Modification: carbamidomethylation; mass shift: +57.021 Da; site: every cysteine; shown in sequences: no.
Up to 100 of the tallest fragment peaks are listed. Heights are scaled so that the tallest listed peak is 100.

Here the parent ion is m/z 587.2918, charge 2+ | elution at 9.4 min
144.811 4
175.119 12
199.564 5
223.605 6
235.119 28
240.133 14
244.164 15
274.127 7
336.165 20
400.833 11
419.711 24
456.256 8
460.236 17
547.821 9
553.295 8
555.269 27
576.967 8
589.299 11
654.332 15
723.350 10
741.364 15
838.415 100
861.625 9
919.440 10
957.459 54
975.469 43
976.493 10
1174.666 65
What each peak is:
175.119  y1 +R
654.332  y6
741.364  y7 +S
838.415  y8 +P
419.711  y8^2+
975.469  y9 +H
336.165  b3 +TPH
723.350  y7-18
957.459  y9-18
235.119  int PH
Hits:
1) TPHPSPAHSSR [99%]
Modifications: none
Calculated monoisotopic mass: 1172.5687 Da
Precursor mass error: +0.3 ppm
Explained intensity: 57%
Bond coverage: 5 of 10
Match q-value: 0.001
Protein's organism: Homo sapiens
Precursor neutral mass: 1172.569 Da
Residues whose order the peaks leave open: T1-P2, P6-S10

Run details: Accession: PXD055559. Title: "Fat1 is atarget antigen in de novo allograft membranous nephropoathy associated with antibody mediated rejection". Species: Homo sapiens. Sample details: material: kidney allograft glomeruli (laser-microdissected, FFPE). Proteolysis: trypsin. MS used: Q Exactive.